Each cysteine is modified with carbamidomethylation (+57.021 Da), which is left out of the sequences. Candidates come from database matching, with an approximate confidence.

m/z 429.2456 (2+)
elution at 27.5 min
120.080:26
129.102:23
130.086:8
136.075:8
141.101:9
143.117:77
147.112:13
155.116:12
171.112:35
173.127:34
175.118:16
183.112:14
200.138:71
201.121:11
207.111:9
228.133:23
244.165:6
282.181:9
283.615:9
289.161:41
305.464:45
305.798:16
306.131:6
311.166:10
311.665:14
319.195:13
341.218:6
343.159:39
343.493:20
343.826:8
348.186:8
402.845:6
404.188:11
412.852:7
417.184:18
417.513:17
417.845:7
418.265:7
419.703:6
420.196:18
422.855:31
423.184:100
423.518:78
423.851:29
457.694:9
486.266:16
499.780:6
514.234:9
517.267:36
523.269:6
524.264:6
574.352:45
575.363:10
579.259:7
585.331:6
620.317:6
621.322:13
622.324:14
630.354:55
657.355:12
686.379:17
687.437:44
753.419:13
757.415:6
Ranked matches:
* NLILDNR (prob. 95%)
Precursor error: -0.0 ppm
Protein: Spectrin alpha chain (spc-1, Q21408)
Residues: 2234-2240
Species: Caenorhabditis elegans
Measured neutral mass: 856.477 Da
Order taken from the database: N1-L2
Fragment matches: 175.12: y1 +R | 289.16: y2 +N | 404.19: y3 +D | 517.27: y4 +L | 630.35: y5 +I | 228.13: b2 +NL | 341.22: b3 +I | 200.14: a2

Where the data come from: The sample originates from Caenorhabditis elegans. Conditions of this sample: material: embryos; treatment: heat stress (26 °C); extract: GFP-Trap immunoprecipitation. The protein sample was treated with trypsin for digestion. Acquisition: HCD on Orbitrap Exploris 480.